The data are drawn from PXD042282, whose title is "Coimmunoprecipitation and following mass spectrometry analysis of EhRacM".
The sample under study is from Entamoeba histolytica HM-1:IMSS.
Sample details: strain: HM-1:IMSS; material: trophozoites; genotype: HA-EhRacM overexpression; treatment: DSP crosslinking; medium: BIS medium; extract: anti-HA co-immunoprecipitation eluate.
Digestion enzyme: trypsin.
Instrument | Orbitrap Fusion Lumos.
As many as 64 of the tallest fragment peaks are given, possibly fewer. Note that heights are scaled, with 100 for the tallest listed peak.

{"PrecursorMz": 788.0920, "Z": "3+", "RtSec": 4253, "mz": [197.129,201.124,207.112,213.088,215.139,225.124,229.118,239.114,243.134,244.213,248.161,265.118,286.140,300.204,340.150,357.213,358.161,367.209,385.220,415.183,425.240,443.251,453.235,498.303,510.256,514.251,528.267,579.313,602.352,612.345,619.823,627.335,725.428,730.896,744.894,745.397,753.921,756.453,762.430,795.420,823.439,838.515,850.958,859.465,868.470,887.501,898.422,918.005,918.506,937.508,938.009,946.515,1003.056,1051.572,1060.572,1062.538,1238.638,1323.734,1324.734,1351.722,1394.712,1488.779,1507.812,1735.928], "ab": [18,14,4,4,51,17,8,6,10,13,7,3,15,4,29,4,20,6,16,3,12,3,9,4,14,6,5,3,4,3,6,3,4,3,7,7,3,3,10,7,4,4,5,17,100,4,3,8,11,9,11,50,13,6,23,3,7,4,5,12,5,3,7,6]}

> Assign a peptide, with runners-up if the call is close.
1. EIDIGVPDETGRLEILNIHTK (prob. 0.99)

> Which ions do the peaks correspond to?
y2 +TK 248.161
y3 +H 385.220
y4 +I 498.303
y5 +N 612.345
y6 +L 725.428
y7 +I 838.515
y13²⁺ 762.430
y15 +PD 1735.928
y15²⁺ 868.470
y16²⁺ +V 918.005
y17²⁺ +G 946.515
y18²⁺ +I 1003.056
y19²⁺ +D 1060.572
b2 +EI 243.134
b3 +D 358.161
b5 +IG 528.267
b6 +V 627.335
y3-H2O 367.209
y13-NH3²⁺ 753.921
y15-H2O²⁺ 859.465
y17-H2O²⁺ 937.508
y17-NH3²⁺ 938.009
y19-H2O²⁺ 1051.572
b2-H2O 225.124
b3-H2O 340.150
b4-H2O 453.235
b5-H2O 510.256
a2 215.139
int VP 197.129
int ID-CO 201.124
int PD 213.088
int ID 229.118
int HT 239.114
int DIG 286.140
y16²⁺ M+1 918.506

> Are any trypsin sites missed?
1, namely after R12.

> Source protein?
Cdc48-like protein, putative (EHI_176970, C4LY22), residues 365 to 385.

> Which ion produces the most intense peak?
The signal at m/z 868.470 corresponds to y15²⁺, namely the last 15 residues (PDETGRLEILNIHTK), charge 2+.

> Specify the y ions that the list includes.
y2, y3, y4, y5, y6, y7, y13, y15, y16, y17, y18 and y19.